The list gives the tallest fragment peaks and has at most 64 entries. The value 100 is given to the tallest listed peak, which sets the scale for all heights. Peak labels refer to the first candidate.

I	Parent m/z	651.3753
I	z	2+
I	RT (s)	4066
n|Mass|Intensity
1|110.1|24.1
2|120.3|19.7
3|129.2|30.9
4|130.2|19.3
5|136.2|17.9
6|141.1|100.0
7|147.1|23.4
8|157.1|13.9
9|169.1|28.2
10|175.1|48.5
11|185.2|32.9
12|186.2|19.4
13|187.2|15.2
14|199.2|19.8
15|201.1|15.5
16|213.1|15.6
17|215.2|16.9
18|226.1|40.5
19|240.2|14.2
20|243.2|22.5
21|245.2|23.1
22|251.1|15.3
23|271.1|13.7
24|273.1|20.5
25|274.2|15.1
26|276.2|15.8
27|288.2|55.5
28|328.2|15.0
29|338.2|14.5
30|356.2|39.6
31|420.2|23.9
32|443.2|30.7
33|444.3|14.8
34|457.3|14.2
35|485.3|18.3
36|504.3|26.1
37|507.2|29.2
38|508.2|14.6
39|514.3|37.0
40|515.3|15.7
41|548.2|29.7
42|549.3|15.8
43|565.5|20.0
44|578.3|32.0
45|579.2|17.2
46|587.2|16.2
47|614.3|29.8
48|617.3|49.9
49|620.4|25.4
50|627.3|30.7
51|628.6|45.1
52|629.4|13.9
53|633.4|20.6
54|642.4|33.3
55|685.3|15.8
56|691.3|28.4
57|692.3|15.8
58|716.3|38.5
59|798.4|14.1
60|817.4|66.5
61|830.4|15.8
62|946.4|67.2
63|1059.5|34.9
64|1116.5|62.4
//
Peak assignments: 175.1 y_1 +R, 288.2 y_2 +L, 504.3 y_4 +SE, 617.3 y_5 +L, 716.3 y_6 +V, 817.4 y_7 +T, 946.4 y_8 +E, 1059.5 y_9 +I, 1116.5 y_10 +G, 243.2 b_2 +K[+57.0215]G, 356.2 b_3 +I, 485.3 b_4 +E, 685.3 b_6 +TV, 798.4 b_7 +L, 443.2 b_8^2 +S, 157.1 y_1-H2O, 271.1 y_2-NH3, 226.1 b_2-NH3, 338.2 b_3-H2O, 215.2 a_2, 328.2 a_3, 457.3 a_4, 642.4 precursor-H2O^2
Suggested sequence: K[+57.0215]GIETVLSELR (confidence 80%) / [+57.0215]-KGIETVLSELR (confidence 5%)
These differ only in where the modification sits.
Neutral mass: 1300.736 Da

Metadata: The analysed material came from Salmonella phage SPN3US. Sample details: material: cells; medium: M9CA medium with glucose. enzyme=trypsin. The measurements were made on Orbitrap Fusion Lumos. The fragment scans are low resolution (about ±0.5 m/z).